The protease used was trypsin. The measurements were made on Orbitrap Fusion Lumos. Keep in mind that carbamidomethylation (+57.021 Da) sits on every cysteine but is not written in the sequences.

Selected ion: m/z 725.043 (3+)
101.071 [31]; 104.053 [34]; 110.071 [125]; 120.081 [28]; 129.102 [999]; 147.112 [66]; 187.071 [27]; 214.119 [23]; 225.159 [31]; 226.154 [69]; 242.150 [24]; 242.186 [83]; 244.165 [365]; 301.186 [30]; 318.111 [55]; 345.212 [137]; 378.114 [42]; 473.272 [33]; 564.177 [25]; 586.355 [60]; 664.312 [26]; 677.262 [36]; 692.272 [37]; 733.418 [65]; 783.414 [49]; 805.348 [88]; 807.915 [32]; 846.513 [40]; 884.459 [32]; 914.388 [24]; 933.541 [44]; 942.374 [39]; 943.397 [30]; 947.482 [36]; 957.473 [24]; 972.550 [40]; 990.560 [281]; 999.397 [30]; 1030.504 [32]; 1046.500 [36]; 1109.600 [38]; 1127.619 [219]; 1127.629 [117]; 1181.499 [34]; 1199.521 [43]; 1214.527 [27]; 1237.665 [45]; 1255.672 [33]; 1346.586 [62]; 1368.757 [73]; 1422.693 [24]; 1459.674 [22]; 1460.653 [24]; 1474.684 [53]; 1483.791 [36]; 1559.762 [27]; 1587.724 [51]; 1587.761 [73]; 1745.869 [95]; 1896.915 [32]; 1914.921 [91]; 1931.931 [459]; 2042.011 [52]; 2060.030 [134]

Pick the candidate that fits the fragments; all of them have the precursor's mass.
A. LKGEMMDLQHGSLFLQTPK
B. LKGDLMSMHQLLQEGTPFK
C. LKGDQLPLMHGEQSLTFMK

Answer A: LKGEMMDLQHGSLFLQTPK. Matched fragment ions of the b and y series: 23 for A, 5 for B and 5 for C.

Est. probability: 99%
Ion assignments:
101.071,imm(Q)
104.053,imm(M)
110.071,imm(H)
120.081,imm(F)
129.102,y1-H2O+
147.112,y1+
187.071,GE internal
225.159,b2-NH3+
226.154,y2-H2O+
242.150,LQ internal
242.186,b2+
244.165,y2+
318.111,GEM internal
345.212,y3+
378.114,MMD internal
473.272,y4+
586.355,y5+
664.312,b12++
733.418,y6+
805.348,b7+
807.915,y14++
846.513,y7+
933.541,y8+
957.473,y17-H2O++
972.550,y9-H2O+
990.560,y9+
1030.504,y18++
1046.500,b9+
1109.600,y10-H2O+
1127.619,y10+
1237.665,y11-H2O+
1255.672,y11+
1368.757,y12+
1422.693,b13-H2O+
1483.791,y13+
1559.762,a14+
1587.761,b14+
1745.869,y15+
1914.921,y17-NH3+
1931.931,y17+
2042.011,y18-H2O+
2060.030,y18+